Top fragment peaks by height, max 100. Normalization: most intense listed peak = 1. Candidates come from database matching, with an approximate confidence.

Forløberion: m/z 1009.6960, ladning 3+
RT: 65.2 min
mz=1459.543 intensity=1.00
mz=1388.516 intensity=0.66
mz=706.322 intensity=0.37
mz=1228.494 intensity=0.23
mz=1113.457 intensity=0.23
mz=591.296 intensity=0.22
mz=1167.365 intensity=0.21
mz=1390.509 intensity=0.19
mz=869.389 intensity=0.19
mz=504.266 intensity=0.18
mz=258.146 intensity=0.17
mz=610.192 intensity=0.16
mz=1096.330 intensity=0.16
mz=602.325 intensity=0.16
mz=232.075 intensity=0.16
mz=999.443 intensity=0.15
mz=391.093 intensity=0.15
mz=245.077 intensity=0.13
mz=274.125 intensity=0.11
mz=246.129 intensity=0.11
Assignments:
504.266  y4
591.296  y5
706.322  y6
869.389  y7
1113.457  y9
1228.494  y10
1388.516  y11
1459.543  y12
1096.330  b9
1167.365  b10
258.146  y2-H2O
232.075  int(C[Carbamidomethyl]A)
245.077  int(DE)
391.093  int(C[Carbamidomethyl]DD)
Proposed sequence: C[Carbamidomethyl]TDEC[Carbamidomethyl]AEDDAC[Carbamidomethyl]LQAC[Carbamidomethyl]DDEYDSDIEK
Certainty: fairly confident
PTMs: carbamidomethylation on C1, carbamidomethylation on C5, carbamidomethylation on C11 and carbamidomethylation on C15
Precursor mass error: -0.7 ppm
Bonds covered: 10 of 24
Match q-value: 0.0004
Protein match: Uncharacterized protein (THAPS_25387, B5YLZ3)
Precursor neutral mass: 3026.066 Da
Order taken from the database: C1-D9, C11-Q13, D17-E18, D22-K25

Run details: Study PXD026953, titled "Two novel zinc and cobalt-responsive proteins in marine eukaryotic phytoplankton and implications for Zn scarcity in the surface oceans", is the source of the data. Sample details: organism: Thalassiosira pseudonana; strain: CCMP1335; material: whole cells; treatment: cobalt added (no zinc); time: log phase; medium: EDTA-buffered trace metal seawater medium. Enzyme: trypsin. Instrument of acquisition: Q Exactive.